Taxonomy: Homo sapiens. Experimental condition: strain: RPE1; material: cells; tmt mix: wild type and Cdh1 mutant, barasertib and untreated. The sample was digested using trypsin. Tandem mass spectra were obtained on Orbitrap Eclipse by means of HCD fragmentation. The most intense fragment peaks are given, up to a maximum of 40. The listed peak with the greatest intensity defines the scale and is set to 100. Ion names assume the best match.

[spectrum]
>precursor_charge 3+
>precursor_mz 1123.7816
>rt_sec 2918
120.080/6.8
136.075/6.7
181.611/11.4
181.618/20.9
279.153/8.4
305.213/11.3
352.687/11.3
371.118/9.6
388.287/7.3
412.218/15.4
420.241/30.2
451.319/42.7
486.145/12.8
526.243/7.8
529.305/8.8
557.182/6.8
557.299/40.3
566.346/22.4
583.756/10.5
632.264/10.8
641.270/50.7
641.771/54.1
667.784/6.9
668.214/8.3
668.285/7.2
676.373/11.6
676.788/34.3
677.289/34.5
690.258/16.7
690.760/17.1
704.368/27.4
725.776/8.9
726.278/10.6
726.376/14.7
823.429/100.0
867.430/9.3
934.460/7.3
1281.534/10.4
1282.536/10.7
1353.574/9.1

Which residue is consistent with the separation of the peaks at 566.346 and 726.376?
The residue matching the gap of 160.030 is cysteine (C) with carbamidomethylation, residue mass 160.031.

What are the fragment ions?
Imm-F at 120.080 | Imm-Y at 136.075 | b2++ at 279.153 | whole tag at 305.213 | b3++ at 352.687 | y4++ at 412.218 | b1 at 420.241 | y1 at 451.319 | b6-H3PO4++ at 526.243 | a2 at 529.305 | b2 at 557.299 | y2 at 566.346 | b7-H3PO4++ at 583.756 | b8-H3PO4++ at 641.270 | b8-H3PO4++ M+1 at 641.771 | a3 at 676.373 | b9-H3PO4++ at 676.788 | b9-H3PO4++ M+1 at 677.289 | b8++ at 690.258 | b8++ M+1 at 690.760 | b3 at 704.368 | b9++ at 725.776 | b9++ M+1 at 726.278 | y3 at 726.376 | y4 at 823.429 | b4 at 867.430 | y5-H2O at 934.460 | b8-H3PO4 at 1281.534 | b8-H3PO4 M+1 at 1282.536

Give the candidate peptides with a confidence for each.
[TMTpro]-DHFYS[Phospho]DDDAIEADS[Phospho]EGDAEPC[Carbamidomethyl]DK[TMTpro] (99%)

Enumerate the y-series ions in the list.
y1, y2, y3 and y4.

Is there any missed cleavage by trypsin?
None.

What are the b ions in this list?
b1, b2, b3, b4, b8 and b9.